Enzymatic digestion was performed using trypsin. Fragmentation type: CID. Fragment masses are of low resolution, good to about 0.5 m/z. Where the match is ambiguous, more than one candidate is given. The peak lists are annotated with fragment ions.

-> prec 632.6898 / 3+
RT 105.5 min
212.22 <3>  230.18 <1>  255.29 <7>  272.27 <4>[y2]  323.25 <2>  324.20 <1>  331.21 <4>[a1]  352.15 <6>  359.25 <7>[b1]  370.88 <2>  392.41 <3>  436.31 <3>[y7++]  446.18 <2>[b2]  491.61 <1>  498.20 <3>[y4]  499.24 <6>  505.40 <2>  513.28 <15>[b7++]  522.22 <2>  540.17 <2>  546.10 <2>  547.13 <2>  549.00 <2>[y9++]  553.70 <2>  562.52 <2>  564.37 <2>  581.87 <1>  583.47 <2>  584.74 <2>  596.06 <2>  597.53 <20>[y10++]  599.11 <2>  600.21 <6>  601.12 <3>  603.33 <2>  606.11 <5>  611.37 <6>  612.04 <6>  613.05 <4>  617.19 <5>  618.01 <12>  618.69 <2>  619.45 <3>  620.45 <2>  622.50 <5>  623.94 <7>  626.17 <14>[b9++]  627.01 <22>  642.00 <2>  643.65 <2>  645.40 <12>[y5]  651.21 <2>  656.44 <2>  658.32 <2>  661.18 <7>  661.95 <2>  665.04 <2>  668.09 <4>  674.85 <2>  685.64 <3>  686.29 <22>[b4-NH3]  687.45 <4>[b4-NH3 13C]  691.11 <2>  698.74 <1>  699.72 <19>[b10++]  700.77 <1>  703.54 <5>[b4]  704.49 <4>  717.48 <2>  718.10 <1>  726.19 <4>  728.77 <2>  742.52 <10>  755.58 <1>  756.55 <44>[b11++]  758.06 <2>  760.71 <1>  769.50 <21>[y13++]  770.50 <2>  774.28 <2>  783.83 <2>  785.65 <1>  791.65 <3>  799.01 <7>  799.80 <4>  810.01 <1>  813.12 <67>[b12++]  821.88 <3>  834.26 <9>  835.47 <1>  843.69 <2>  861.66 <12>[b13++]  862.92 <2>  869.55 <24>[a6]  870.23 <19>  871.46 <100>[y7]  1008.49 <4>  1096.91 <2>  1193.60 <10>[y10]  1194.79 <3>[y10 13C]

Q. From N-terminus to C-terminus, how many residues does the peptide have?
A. 14 amino acid residues.

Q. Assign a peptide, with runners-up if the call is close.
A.
* [TMT6plex]-ESTRPPQPEFLLPR (prob. 99%)